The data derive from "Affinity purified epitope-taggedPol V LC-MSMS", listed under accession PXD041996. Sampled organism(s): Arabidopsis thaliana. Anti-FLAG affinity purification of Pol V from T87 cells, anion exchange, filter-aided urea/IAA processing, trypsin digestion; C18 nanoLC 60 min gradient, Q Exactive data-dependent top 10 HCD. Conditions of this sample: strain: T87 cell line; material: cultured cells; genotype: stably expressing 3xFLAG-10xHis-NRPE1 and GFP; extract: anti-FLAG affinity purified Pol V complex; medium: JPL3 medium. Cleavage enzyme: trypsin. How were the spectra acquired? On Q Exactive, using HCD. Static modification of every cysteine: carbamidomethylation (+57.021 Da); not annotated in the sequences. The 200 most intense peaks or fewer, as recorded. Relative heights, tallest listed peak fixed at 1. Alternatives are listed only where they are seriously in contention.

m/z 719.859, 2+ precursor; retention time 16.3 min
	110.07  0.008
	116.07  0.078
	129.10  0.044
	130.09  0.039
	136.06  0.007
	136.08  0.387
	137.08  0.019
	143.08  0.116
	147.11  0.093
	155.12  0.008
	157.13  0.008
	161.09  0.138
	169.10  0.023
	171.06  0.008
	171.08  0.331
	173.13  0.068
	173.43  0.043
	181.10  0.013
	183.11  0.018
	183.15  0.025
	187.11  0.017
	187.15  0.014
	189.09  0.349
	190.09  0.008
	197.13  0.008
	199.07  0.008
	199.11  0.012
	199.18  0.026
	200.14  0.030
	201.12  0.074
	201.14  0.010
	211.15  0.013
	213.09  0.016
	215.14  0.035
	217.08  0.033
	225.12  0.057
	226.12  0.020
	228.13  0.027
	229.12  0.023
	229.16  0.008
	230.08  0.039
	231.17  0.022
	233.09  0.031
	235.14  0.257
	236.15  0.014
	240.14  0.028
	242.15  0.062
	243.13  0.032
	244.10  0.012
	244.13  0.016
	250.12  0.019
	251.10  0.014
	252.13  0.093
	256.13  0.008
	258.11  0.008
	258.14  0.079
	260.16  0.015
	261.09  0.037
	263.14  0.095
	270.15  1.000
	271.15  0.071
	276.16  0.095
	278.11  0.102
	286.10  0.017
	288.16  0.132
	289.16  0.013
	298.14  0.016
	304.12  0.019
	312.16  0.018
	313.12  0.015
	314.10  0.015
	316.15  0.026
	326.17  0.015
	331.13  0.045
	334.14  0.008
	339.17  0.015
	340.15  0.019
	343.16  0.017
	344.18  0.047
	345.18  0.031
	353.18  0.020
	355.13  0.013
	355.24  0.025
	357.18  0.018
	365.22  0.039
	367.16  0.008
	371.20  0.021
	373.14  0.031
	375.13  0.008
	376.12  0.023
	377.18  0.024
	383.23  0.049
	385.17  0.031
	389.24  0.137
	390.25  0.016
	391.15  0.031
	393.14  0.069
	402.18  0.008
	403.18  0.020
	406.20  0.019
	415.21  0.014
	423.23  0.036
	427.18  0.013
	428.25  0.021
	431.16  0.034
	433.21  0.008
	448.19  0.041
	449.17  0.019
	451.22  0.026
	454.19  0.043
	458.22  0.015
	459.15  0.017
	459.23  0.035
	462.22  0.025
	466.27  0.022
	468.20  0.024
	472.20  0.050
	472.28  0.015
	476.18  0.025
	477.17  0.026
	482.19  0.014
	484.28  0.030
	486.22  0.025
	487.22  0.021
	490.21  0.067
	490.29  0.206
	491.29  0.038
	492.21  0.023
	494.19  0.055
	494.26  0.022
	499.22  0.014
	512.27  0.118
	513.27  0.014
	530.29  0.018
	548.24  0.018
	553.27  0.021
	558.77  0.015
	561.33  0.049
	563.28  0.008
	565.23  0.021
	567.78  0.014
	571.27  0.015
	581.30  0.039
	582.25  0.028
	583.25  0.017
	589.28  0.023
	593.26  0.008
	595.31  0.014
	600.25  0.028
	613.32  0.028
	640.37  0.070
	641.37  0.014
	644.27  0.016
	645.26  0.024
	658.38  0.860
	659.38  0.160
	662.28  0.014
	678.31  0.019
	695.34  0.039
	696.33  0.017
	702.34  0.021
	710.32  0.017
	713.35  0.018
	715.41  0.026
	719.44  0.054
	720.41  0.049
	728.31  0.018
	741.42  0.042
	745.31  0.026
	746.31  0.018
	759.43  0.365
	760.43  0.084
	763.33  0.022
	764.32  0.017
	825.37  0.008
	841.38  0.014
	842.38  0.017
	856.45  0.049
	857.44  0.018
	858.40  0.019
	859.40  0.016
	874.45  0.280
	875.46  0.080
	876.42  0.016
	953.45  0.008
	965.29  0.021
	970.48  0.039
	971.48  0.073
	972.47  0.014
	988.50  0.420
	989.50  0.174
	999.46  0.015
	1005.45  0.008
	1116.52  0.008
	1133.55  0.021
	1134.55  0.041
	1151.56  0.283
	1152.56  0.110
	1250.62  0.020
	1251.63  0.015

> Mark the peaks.
- 147.11: y1
- 276.16: y2
- 389.24: y3
- 490.29: y4
- 561.33: y5
- 658.38: y6
- 759.43: y7
- 874.45: y8
- 988.50: y9
- 1151.56: y10
- 189.09: b2
- 288.16: b3
- 451.22: b4
- 129.10: y1-H2O
- 130.09: y1-NH3
- 258.14: y2-H2O
- 472.28: y4-H2O
- 640.37: y6-H2O
- 741.42: y7-H2O
- 856.45: y8-H2O
- 970.48: y9-H2O
- 971.48: y9-NH3
- 1133.55: y10-H2O
- 171.08: b2-H2O
- 270.15: b3-H2O
- 433.21: b4-H2O
- 548.24: b5-NH3
- 662.28: b6-H2O
- 763.33: b7-H2O
- 161.09: a2
- 260.16: a3
- 423.23: a4
- 169.10: PA internal
- 173.13: TV-CO internal
- 181.10: TP-H2O internal
- 183.11: TV-H2O internal
- 187.15: TL-CO internal
- 197.13: TL-H2O internal
- 199.07: DT-H2O internal
- 199.11: TP internal
- 201.12: TV internal
- 215.14: TL internal
- 217.08: DT internal
- 225.12: LE-H2O internal
- 230.08: ND internal
- 235.14: VY-CO internal
- 243.13: LE internal
- 250.12: YN-CO internal
- 263.14: VY internal
- 278.11: YN internal
- 313.12: NDT-H2O internal
- 326.17: TLE-H2O internal
- 331.13: NDT internal
- 344.18: TLE internal
- 371.20: TPAT internal
- 377.18: VYN internal
- 383.23: PATL internal
- 385.17: DTPA internal
- 393.14: YND internal
- 492.21: VYND internal
- 494.19: YNDT internal
- 512.27: PATLE internal
- 136.08: imm Y
- 137.08: imm Y iso1
- 190.09: b2 iso1
- 236.15: VY-CO internal iso1
- 271.15: b3-H2O iso1
- 289.16: b3 iso1
- 390.25: y3 iso1
- 491.29: y4 iso1
- 513.27: PATLE internal iso1
- 641.37: y6-H2O iso1
- 659.38: y6 iso1
- 760.43: y7 iso1
- 875.46: y8 iso1
- 972.47: y9-NH3 iso1
- 989.50: y9 iso1
- 1152.56: y10 iso1

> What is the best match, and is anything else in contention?
* STVYNDTPATLEK (near certain)

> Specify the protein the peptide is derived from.
Nitrilase 2 (NIT2, P32962), residues 26 to 38 (not unique: other genes encoding it, 1).

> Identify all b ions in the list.
b2, b3 and b4.

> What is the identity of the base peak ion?
m/z 270.15 is due to b3-H2O, that is, the first 3 residues (STV), charge 1+ after loss of water.